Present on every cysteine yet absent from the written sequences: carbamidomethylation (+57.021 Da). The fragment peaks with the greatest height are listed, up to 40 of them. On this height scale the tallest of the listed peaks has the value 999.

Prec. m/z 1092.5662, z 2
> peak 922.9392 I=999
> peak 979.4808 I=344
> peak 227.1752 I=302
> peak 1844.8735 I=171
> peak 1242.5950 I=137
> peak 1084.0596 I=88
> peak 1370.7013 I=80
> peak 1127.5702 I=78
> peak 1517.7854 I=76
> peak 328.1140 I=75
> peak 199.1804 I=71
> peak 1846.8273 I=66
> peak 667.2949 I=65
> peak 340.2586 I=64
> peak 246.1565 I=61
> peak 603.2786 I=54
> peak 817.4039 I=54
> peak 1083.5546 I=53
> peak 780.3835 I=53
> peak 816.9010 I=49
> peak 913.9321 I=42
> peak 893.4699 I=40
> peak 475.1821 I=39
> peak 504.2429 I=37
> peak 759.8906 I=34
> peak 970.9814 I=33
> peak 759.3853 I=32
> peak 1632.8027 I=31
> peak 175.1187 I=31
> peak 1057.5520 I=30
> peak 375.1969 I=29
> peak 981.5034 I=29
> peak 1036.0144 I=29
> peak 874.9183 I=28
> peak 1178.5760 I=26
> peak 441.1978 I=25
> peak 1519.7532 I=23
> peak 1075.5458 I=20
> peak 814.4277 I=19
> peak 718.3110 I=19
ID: LLLPDDFKDFSLLYEEAR 0.99
Monoisotopic mass: 2183.1150 Da
What each peak is:
> peak 922.9392 I=999 y(15) 2+
> peak 979.4808 I=344 y(16) 2+
> peak 227.1752 I=302 b(2)
> peak 1844.8735 I=171 y(15)
> peak 1242.5950 I=137 y(10)
> peak 1084.0596 I=88 prec-NH3 2+
> peak 1370.7013 I=80 y(11)
> peak 1127.5702 I=78 y(9)
> peak 1517.7854 I=76 y(12)
> peak 328.1140 I=75 internal PDD
> peak 199.1804 I=71 a(2)
> peak 1846.8273 I=66 ?
> peak 667.2949 I=65 y(5)
> peak 340.2586 I=64 b(3)
> peak 246.1565 I=61 y(2)
> peak 603.2786 I=54 internal PDDFK
> peak 817.4039 I=54 y(13) 2+ isotope
> peak 1083.5546 I=53 prec-H2O 2+
> peak 780.3835 I=53 y(6)
> peak 816.9010 I=49 y(13) 2+
> peak 913.9321 I=42 y(15)-H2O 2+
> peak 893.4699 I=40 y(7)
> peak 475.1821 I=39 internal PDDF
> peak 504.2429 I=37 y(4)
> peak 759.8906 I=34 y(12) 2+ isotope
> peak 970.9814 I=33 y(16)-NH3 2+
> peak 759.3853 I=32 y(12) 2+
> peak 1632.8027 I=31 y(13)
> peak 175.1187 I=31 y(1)
> peak 1057.5520 I=30 b(9)
> peak 375.1969 I=29 y(3)
> peak 981.5034 I=29 ?
> peak 1036.0144 I=29 y(17) 2+
> peak 874.9183 I=28 ?
> peak 1178.5760 I=26 ?
> peak 441.1978 I=25 internal LPDD
> peak 1519.7532 I=23 ?
> peak 1075.5458 I=20 ?
> peak 814.4277 I=19 b(7)
> peak 718.3110 I=19 ?

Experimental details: Sample conditions: run type: standard. Fragmentation technique: HCD. The sample consists of synthetic peptides.